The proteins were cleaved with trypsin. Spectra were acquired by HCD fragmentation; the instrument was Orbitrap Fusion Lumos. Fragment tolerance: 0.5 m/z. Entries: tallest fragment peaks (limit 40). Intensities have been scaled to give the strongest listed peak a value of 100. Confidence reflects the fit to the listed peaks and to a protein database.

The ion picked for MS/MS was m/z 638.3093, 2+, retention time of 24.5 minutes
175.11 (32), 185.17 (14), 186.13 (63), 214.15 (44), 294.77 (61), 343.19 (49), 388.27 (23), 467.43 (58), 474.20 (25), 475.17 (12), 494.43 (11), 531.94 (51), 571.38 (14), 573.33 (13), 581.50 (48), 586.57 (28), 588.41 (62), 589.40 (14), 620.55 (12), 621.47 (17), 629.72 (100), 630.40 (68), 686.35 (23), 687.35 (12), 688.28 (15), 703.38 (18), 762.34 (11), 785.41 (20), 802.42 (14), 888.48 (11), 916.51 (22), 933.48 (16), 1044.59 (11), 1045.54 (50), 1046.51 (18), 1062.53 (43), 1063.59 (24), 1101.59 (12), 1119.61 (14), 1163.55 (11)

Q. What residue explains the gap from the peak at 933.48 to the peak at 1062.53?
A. The peaks are 129.05 apart, matching glutamate (E) with residue mass 129.04.

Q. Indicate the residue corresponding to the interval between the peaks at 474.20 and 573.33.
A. The match is valine (V): gap 99.13, residue mass 99.07.

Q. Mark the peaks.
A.
ion	m/z
y1	175.11
y3	388.27
y5	588.41
y5^2	294.77
y6	703.38
y7	802.42
y8	933.48
y8^2	467.43
y9	1062.53
y9^2	531.94
y10^2	581.50
b2	214.15
b3	343.19
b4	474.20
b5	573.33
b6	688.28
b8	888.48
b10	1101.59
y5-NH3	571.38
y6-NH3	686.35
y7-NH3	785.41
y8-NH3	916.51
y9-H2O	1044.59
y9-NH3	1045.54
a2	186.13
precursor-H2O^2	629.72
y5 13C	589.40
y6-NH3 13C	687.35
y9-NH3 13C	1046.51
y9 13C	1063.59

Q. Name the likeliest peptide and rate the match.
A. NVEMVDAEGRR (prob. 99%)

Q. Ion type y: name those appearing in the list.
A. y1, y3, y5, y6, y7, y8, y9 and y10.

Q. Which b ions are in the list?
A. b2, b3, b4, b5, b6, b8 and b10.

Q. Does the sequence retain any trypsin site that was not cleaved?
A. 1 found, after R10.

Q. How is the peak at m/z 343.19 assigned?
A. m/z 343.19 is due to b3, that is, the first 3 residues (NVE), charge 1+.